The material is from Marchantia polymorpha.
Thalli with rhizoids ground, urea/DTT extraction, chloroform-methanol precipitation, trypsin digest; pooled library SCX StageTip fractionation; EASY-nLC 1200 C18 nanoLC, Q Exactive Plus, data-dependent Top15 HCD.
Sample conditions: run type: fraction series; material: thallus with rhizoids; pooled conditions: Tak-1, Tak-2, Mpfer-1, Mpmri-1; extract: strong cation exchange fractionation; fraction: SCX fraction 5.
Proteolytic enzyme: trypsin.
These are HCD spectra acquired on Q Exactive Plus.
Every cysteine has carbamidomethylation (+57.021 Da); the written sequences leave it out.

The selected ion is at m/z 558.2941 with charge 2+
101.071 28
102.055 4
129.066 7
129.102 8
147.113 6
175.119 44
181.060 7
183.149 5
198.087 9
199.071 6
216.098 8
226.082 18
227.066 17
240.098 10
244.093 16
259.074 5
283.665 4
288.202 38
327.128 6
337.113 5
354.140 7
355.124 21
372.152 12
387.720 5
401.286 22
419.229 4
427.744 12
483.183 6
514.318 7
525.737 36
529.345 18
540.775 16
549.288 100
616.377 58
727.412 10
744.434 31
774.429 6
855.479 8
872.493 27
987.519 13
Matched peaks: y1 +R 175.119 | y2 +L 288.202 | y3 +I 401.286 | y4 +Q 529.345 | y5 +S 616.377 | y6 +Q 744.434 | y7 +Q 872.493 | y8 +D 987.519 | b2 +QD 244.093 | b3 +Q 372.152 | y6-NH3 727.412 | y7-H2O++ 427.744 | b2-H2O 226.082 | b2-NH3 227.066 | b3-H2O 354.140 | b3-NH3 355.124 | b4-NH3 483.183 | a1 101.071 | a2 216.098 | precursor-H2O++ 549.288
Peptide candidates:
1) QDQQSQILR (firm)
Elemental formula: C45H78N16O17
Monoisotopic mass: 1114.5731 Da
Cleavages seen: 8 of 8
Residues whose order the peaks leave open: none